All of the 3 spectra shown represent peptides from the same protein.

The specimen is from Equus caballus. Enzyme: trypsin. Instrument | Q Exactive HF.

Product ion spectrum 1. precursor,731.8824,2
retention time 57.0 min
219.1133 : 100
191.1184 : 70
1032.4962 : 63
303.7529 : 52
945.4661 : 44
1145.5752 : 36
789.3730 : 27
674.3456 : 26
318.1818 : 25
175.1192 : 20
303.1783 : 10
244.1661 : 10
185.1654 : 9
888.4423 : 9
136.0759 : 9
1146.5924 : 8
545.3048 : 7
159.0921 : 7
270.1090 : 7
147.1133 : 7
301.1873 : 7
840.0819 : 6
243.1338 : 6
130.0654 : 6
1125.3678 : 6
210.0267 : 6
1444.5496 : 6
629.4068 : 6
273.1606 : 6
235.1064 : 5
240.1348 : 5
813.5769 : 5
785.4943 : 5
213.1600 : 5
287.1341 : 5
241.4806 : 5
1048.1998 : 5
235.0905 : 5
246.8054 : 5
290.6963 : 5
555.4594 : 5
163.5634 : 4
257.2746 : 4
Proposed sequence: AFVLSGVDELEQR, near certain, 99%
Ion assignments:
y1+	175.1192
VL-CO internal	185.1654
a2+	191.1184
VL internal	213.1600
b2+	219.1133
EL internal	243.1338
y2+	303.1783
b3+	318.1818
y4+	545.3048
y5+	674.3456
y6+	789.3730
y7+	888.4423
y8+	945.4661
y9+	1032.4962
y10+	1145.5752

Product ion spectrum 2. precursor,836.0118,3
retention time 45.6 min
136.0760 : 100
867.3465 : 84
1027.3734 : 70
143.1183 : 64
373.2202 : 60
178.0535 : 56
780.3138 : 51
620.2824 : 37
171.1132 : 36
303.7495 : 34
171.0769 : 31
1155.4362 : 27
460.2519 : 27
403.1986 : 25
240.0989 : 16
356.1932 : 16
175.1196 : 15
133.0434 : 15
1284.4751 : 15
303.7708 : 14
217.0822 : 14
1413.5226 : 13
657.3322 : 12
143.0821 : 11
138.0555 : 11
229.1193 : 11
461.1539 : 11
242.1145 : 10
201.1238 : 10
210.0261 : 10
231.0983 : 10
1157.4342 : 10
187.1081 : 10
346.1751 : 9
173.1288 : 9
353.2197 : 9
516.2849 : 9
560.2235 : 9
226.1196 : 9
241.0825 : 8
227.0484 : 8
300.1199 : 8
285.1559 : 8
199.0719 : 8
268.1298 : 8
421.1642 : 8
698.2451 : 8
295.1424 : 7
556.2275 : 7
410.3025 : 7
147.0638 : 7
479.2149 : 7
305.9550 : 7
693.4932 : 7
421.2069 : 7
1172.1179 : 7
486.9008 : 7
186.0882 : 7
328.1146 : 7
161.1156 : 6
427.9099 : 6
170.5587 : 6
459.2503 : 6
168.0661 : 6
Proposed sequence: AVYSIDTEDVEEQC(+57.02)SC(+57.02)C(+57.02)SPTR, near certain, 99%
Ion assignments:
immonium C(cam)	133.0434
immonium Y	136.0760
a2+	143.1183
b2+	171.1132
SI-CO internal	173.1288
y1+	175.1196
DT-H2O internal	199.0719
SI internal	201.1238
DT internal	217.0822
ID internal	229.1193
TE internal	231.0983
y3-NH3+	356.1932
y3+	373.2202
b4-H2O+	403.1986
b4+	421.2069
y4+	460.2519
DTED internal	461.1539
YSID internal	479.2149
b5-H2O+	516.2849
y5+	620.2824
y6+	780.3138
y7+	867.3465
y8+	1027.3734
y9+	1155.4362
y10+	1284.4751
y11+	1413.5226

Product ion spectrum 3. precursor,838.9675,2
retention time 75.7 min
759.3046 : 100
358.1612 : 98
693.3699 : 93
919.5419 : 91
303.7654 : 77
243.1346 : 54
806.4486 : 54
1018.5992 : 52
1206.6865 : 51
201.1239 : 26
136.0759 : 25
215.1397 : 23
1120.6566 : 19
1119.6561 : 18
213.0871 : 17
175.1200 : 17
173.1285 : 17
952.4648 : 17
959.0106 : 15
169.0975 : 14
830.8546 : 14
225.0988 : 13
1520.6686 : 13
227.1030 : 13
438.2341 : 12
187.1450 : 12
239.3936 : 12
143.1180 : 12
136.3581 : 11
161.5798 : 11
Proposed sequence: IEDLSTVLLGNSFLR, near certain, 99%
Ion assignments:
LS-CO internal	173.1285
y1+	175.1200
LS internal	201.1239
a2+	215.1397
b2+	243.1346
b3+	358.1612
y6+	693.3699
y7+	806.4486
y8+	919.5419
y9+	1018.5992
y10+	1119.6561
y10+ M+1	1120.6566
y11+	1206.6865

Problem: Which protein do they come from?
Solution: von Willebrand factor (VWF, A0A9L0R734).